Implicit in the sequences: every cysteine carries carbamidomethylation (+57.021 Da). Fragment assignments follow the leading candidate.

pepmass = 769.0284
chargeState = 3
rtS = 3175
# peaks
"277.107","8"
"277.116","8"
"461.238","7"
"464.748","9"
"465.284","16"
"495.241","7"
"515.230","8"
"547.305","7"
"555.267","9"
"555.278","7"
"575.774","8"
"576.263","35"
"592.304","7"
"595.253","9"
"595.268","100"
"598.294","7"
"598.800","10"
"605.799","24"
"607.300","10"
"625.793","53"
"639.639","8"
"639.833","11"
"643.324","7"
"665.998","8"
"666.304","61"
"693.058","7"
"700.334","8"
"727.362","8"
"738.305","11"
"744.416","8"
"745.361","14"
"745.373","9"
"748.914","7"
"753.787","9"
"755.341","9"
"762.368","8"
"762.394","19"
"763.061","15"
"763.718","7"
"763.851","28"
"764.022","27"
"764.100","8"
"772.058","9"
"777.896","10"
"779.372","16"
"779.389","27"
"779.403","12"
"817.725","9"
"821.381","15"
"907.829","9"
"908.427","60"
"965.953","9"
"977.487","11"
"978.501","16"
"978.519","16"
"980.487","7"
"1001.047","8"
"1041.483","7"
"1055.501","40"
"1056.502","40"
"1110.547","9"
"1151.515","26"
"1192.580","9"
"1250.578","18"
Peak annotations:
595.268: y4
666.304: y5
779.389: y6
1055.501: y8
745.361: b6
908.427: b7
1151.515: b9
576.263: b9^2
1250.578: b10
625.793: b10^2
763.851: b12^2
762.368: y6-NH3
821.381: y13-H2O^2
727.362: b6-H2O
755.341: b12-NH3^2
277.116: int(FE)
461.238: int(FEIA)
1056.502: y8 M+1
Rank 1: ERLCSVYENVFEIAPCYR (prob. 0.90)
PTMs: only the fixed ones
Calculated monoisotopic mass: 2304.0667 Da
Mass error: -1.5 ppm
Explained intensity: 54%
Bond coverage: 7 of 17
Protein: Aspartate--tRNA(Asp/Asn) ligase (aspS, A0ABY6HXL3)
Residues: 207-224
Protein's organism: Candidatus Lokiarchaeum

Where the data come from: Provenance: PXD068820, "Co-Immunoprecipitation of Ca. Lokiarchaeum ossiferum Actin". The analysed material came from Candidatus Lokiarchaeum ossiferum. The study asks which proteins interact with the archaeal actin homologue (Lokiactin) in the Asgard archaeon Candidatus Lokiarchaeum ossiferum, as part of work on actin-dependent protrusion dynamics and crawling motility. Formaldehyde-crosslinked enrichment cultures were lysed, and Lokiactin complexes were immunoprecipitated with an anti-Lokiactin antibody, with IgG beads as the negative control, in replicate pull-downs. Recorded for this sample: material: formaldehyde-crosslinked cell lysate; treatment: IgG beads (control); extract: immunoprecipitation, on-bead digest. Digest: trypsin. Data were collected on timsTOF HT.